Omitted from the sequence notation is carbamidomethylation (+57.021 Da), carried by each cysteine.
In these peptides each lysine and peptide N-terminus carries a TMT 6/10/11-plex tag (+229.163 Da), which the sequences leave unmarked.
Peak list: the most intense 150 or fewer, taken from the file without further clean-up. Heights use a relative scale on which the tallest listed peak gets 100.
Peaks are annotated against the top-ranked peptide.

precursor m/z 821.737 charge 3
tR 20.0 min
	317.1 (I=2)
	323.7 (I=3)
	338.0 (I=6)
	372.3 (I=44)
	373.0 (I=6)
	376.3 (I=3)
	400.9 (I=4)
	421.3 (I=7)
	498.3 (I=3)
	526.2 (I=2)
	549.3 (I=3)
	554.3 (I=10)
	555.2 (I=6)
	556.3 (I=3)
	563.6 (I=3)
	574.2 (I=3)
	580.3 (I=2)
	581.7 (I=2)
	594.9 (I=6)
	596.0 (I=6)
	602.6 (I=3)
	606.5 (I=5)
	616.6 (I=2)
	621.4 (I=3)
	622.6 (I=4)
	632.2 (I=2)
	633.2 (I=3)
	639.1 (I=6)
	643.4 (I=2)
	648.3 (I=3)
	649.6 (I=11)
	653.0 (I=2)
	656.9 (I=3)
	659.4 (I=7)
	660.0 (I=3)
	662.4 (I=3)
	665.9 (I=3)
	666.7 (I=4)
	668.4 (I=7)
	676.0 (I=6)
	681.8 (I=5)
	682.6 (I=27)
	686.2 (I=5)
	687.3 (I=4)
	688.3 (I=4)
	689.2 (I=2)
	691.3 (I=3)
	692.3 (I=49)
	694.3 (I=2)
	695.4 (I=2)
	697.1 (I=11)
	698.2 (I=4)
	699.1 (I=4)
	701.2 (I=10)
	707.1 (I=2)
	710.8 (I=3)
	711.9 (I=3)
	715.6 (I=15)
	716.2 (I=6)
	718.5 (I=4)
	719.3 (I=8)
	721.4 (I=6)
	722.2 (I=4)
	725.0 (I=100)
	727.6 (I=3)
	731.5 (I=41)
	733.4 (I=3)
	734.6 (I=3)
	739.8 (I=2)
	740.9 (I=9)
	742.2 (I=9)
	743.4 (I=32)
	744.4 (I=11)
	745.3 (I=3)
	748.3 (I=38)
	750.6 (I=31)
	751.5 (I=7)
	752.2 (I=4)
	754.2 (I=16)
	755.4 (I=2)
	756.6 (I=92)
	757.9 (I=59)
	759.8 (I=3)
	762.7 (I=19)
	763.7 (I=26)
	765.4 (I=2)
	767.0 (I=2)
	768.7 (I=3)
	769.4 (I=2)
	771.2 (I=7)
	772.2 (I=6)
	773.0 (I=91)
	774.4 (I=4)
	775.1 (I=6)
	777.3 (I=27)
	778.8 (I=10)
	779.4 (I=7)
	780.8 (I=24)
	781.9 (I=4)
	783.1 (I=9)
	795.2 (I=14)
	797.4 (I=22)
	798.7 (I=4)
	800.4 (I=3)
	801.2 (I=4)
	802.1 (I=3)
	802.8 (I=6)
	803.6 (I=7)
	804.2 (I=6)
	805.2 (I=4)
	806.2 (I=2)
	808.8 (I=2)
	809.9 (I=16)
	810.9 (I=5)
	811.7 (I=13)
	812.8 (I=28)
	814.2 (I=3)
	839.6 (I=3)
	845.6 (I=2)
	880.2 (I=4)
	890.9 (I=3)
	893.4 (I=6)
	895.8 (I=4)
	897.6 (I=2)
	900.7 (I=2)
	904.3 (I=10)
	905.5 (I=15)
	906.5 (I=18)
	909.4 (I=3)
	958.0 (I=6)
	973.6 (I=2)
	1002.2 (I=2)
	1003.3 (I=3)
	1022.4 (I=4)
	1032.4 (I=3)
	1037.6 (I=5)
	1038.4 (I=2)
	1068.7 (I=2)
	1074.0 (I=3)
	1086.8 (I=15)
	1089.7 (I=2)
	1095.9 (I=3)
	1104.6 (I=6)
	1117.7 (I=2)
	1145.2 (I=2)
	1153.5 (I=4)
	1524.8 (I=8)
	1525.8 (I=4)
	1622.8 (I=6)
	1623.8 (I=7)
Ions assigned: 549.3: y6, 904.3: y9 +PEE, 763.7: y12(2+) +PKS[+79.9663], 1622.8: y13 +P, 811.7: y13(2+), 317.1: b1 +S, 697.1: b6(2+), 701.2: b12(3+), 1086.8: b13(2+) +A, 725.0: b13(3+), 757.9: b14(3+) +V, 1524.8: y13-H3PO4, 743.4: b3-H3PO4, 372.3: b3-H3PO4(2+), 731.5: b7-H3PO4(2+), 649.6: b11-H3PO4(3+), 1002.2: b12-H3PO4(2+), 1037.6: b13-H3PO4(2+), 692.3: b13-H3PO4(3+), 754.2: b15-H3PO4(3+) or y12-H2O(2+), 780.8: b7(2+) or b15-H2O(3+), 744.4: b3-H3PO4 isotope, 1623.8: y13 isotope
Candidates, best first:
1. SKS[+79.9663]PPKS[+79.9663]PEEEGAVSS [fair]
2. S[+79.9663]KSPPKS[+79.9663]PEEEGAVSS [speculative]
The doubt is over which residue is modified.
Protein match: Serine/arginine-rich splicing factor 2 (SRSF2, Q01130) | Protein positions: 206-221

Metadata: The origin of the sample is Homo sapiens. Digestion protease: trypsin. Fragmentation was carried out by CID, with Orbitrap Fusion Lumos as the instrument. Low-resolution MS/MS; allow 0.5 m/z on fragment masses.